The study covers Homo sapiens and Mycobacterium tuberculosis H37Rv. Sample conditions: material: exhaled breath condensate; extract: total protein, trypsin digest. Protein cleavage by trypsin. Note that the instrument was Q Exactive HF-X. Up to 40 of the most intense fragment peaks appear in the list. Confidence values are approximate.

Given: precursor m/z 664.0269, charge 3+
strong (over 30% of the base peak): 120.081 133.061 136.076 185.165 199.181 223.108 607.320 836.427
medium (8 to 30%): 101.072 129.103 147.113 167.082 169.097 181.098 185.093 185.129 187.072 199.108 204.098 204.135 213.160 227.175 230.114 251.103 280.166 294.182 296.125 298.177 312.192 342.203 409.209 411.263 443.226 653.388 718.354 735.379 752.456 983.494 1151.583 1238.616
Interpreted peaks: 147.113 = y1, 204.135 = y2, 607.320 = y5, 735.379 = y6, 836.427 = y7, 983.494 = y8, 1151.583 = y10, 1238.616 = y11, 227.175 = b2, 342.203 = b3, 653.388 = b6, 752.456 = b7, 129.103 = y1-H2O, 443.226 = y4-NH3, 718.354 = y6-NH3, 199.181 = a2, 294.182 = int(PTI-H2O), 312.192 = int(PTI), 411.263 = int(PTIV), 101.072 = imm Q, 120.081 = imm F
Best match: LLDPTIVSPAFTQFQQGK
Match confidence: near certain, 99%
Formula: C92H144N22O27; Share of listed intensity explained: 49%; Cleavages seen: 11 of 17; Protein's organism: Mycobacterium tuberculosis; Order not fixed by the main ion series: P4-I6, P9-A10, F14-Q16